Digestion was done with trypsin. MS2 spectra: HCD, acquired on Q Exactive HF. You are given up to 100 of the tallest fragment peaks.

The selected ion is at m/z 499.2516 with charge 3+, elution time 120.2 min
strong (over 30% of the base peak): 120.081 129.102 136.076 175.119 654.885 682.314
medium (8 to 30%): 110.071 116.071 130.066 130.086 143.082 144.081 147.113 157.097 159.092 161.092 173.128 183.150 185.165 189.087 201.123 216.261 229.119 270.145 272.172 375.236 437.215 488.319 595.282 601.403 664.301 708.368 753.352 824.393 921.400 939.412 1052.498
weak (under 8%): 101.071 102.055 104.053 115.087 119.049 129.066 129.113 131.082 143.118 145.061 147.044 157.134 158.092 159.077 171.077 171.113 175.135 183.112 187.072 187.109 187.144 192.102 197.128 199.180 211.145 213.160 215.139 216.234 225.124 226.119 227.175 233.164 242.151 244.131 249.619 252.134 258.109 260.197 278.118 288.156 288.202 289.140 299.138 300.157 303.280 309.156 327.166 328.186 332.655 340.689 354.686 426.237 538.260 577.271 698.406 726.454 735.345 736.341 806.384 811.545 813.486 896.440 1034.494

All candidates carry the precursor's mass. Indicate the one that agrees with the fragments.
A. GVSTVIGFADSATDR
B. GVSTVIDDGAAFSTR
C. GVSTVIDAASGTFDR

Result: C, GVSTVIDAASGTFDR. Matches (b and y ions) = 6 for A, 6 for B and 11 for C.

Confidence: confident
Fragment assignments: 120.081 [imm F], 129.102 [a2], 129.113 [imm R], 157.097 [b2], 158.092 [y1-NH3], 175.119 [y1], 226.119 [b3-H2O], 244.131 [b3], 258.109 [internal DAA], 270.145 [internal VST-H2O], 288.156 [internal VST], 289.140 [y5-H2O++], 300.157 [internal IDA], 327.166 [b4-H2O], 328.186 [internal VID], 332.655 [y6-H2O++], 426.237 [b5-H2O], 437.215 [y3], 538.260 [y4], 577.271 [y5-H2O], 595.282 [y5], 664.301 [y6-H2O], 682.314 [y6], 735.345 [y7-H2O], 753.352 [y7], 806.384 [y8-H2O], 824.393 [y8], 921.400 [y9-H2O], 939.412 [y9], 1034.494 [y10-H2O], 1052.498 [y10]